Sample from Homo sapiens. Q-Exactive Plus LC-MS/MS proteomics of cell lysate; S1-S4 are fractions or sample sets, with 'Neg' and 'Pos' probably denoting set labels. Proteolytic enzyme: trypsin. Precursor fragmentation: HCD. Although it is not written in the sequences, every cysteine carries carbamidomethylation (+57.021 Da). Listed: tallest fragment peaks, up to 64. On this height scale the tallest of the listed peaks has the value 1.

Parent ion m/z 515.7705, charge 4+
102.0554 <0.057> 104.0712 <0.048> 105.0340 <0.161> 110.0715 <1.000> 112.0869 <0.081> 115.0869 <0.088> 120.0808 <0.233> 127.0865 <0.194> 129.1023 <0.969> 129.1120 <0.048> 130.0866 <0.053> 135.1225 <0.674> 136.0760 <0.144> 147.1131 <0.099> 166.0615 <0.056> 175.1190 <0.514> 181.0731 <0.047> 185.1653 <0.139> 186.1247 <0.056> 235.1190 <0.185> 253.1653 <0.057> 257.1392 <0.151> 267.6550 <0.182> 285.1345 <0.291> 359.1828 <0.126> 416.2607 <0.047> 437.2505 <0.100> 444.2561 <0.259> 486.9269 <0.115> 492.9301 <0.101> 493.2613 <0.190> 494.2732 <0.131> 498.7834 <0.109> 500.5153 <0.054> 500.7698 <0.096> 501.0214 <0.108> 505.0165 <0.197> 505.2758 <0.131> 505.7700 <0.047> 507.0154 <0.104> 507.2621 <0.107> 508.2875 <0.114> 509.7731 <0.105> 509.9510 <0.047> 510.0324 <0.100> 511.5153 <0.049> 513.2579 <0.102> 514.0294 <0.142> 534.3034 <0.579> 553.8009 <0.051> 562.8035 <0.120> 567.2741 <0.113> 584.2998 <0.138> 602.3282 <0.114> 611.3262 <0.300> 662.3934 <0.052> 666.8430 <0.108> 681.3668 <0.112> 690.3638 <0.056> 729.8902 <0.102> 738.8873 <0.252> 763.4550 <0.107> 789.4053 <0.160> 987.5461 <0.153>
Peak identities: y1 175.12; y3 437.25; y4 534.30; y4²⁺ 267.66; y5 662.39; y6 763.46; y8 987.55; y8²⁺ 494.27; y9²⁺ 562.80; y10²⁺ 611.33; y12²⁺ 690.36; y13²⁺ 738.89; y13³⁺ 492.93; b1 181.07; b4 513.26; b5 584.30; y9-H2O²⁺ 553.80; y10-H2O²⁺ 602.33; y12-H2O²⁺ 681.37; y13-H2O²⁺ 729.89; b5-NH3 567.27; precursor-NH3⁴⁺ 511.52; int. GK 186.12; int. PH 235.12; immonium H 110.07; immonium R-NH3 112.09; immonium F 120.08; immonium R 129.11; immonium Y 136.08
Proposed peptide: (+43.01)-HFGKAPGTPHSHTKPYVR (almost certain)
Theoretical neutral mass: 2059.0500 Da
Error: +1.4 ppm
Neutral mass: 2059.053 Da